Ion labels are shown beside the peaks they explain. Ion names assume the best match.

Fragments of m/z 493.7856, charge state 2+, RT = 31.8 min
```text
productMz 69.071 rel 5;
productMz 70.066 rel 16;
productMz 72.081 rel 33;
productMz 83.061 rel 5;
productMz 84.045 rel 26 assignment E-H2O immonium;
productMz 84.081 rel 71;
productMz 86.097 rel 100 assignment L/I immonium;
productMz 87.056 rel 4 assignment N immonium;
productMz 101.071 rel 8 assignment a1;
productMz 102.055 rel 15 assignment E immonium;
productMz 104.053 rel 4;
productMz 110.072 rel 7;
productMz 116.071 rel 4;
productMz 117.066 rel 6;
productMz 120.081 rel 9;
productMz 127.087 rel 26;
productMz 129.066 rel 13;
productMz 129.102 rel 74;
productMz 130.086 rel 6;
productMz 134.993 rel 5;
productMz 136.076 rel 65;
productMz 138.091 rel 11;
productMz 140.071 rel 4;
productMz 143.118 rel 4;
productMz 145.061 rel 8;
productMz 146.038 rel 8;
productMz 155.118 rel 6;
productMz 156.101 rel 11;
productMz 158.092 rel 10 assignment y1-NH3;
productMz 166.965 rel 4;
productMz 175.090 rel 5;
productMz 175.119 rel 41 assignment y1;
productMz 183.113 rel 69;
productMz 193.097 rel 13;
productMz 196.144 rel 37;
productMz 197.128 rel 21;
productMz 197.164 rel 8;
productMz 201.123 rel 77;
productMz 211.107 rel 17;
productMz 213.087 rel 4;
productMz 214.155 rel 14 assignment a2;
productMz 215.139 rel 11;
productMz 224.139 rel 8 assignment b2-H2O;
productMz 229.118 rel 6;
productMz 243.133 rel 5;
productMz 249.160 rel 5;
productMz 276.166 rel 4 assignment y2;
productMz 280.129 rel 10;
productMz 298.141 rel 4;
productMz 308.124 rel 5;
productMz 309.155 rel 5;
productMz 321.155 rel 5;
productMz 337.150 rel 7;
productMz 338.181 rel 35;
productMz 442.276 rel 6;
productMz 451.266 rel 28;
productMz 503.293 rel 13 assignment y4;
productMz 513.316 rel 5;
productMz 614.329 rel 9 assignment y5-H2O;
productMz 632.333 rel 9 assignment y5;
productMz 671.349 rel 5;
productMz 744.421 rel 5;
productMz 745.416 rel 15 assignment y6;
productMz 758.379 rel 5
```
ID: QIIENITR (firm)
Modified residues: none; Calculated mass: 985.5556 Da; Bonds covered: 5 of 7; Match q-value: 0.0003; Protein's organism: Priestia megaterium; Observed mass: 985.557 Da; Residues the ladder does not order: Q1-I2, N5-I6

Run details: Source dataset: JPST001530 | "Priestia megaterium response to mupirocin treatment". Organism of origin: Priestia megaterium NBRC 15308 = ATCC 14581. Experimental condition: strain: NBRC 15308 (ATCC 14581). The digest was prepared with trypsin. Analysis was carried out on Q Exactive.